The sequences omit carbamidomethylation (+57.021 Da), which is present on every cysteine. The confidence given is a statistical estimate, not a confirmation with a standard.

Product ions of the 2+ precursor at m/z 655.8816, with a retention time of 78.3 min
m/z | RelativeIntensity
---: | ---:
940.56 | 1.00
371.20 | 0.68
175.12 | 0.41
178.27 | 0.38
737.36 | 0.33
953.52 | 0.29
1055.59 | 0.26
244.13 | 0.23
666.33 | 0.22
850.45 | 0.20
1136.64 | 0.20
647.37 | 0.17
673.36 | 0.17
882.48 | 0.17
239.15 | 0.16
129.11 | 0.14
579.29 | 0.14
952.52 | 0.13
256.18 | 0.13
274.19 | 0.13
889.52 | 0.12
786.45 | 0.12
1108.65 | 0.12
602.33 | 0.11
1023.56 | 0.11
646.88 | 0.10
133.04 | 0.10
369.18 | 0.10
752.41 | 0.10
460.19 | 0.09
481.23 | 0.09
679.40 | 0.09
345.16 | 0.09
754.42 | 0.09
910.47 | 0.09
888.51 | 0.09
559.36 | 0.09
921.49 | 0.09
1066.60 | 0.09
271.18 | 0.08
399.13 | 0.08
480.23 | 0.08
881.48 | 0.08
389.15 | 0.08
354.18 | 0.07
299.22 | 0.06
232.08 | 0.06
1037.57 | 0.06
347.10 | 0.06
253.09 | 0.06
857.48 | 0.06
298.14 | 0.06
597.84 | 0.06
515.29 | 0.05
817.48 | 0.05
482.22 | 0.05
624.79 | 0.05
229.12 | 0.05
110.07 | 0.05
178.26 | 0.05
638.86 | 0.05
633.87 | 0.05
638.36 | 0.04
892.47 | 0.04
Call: VRDPGNLGTIIR
Confidence: almost certain, 99%
Chemical formula: C56H99N19O17
Calculated mass: 1309.7466 Da
Share of listed intensity explained: 45%
Backbone bonds with an ion: 6 of 11
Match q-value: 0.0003
Source protein: rRNA methylase protein, TrmH family (spoU, Q2KD71)
Protein positions: 140-151
Species: Rhizobium etli
Order taken from the database: V1-R2, P4-L7, G8-T9
Peaks accounted for: 175.12 is y1; 239.15 is b2-NH3; 256.18 is b2; 271.18 is y2-NH3; 354.18 is b3-NH3; 371.20 is b3; 559.36 is y5; 597.84 is y11-NH3++; 646.88 is p-H2O++; 647.37 is p-NH3++; 882.48 is a9; 892.47 is b9-H2O; 910.47 is b9; 940.56 is y9; 1023.56 is b10; 1037.57 is y10-H2O; 1055.59 is y10; 1108.65 is a11; 1136.64 is b11

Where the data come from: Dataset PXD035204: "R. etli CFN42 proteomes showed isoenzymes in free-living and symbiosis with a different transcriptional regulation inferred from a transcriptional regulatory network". The sample material stems from Rhizobium etli CFN 42. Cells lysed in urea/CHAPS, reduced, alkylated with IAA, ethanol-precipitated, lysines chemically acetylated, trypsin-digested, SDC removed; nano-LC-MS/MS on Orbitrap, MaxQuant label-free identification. Sample conditions: strain: CFN42; material: free-living cells; setting: free-living culture; time: 6 h growth; medium: minimal medium with ammonium chloride and succinate. The digesting enzyme was trypsin. Instrument: LTQ (fragmentation by HCD).